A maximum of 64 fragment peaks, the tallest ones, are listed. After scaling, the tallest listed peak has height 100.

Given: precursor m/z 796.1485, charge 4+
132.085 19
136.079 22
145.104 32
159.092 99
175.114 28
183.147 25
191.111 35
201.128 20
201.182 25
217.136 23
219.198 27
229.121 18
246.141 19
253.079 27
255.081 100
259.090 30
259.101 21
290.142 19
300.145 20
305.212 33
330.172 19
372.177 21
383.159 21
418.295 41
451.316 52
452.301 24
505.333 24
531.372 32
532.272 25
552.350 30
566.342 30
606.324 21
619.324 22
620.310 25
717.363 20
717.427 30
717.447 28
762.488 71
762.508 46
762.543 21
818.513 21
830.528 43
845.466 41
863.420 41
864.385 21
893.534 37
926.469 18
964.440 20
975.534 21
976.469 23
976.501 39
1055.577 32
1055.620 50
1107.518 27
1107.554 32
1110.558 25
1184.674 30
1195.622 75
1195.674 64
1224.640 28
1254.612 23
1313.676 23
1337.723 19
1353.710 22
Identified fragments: 159.092 imm W | 290.142 y2 | 305.212 whole tag | 532.272 y4 | 606.324 b2 | 717.363 b3-NH3 | 845.466 y7 | 863.420 b4 | 976.501 b5 | 1055.620 y9 | 1107.554 b6 | 1184.674 y10 | 1224.640 y21²⁺ | 1254.612 b7 | 1313.676 y11
Suggested sequence: (itraq8)-WDQELMFVAAEPFEEPLLLSIEDR, probability 99%
PTMs: an iTRAQ 8-plex tag on the N-terminus; Formula: C139[13C]7H221N32[15N]O44S; Theoretical neutral mass: 3180.5996 Da; Share of listed intensity explained: 26%; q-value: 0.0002

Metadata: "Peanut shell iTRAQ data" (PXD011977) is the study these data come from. Taxon: Arachis hypogaea. Sample details: run type: fraction series; material: shell; extract: high-pH reversed-phase peptide fraction; itraq channels: mixed treatment conditions. Protein digestion was performed with trypsin. For these measurements the instrument was TripleTOF 5600.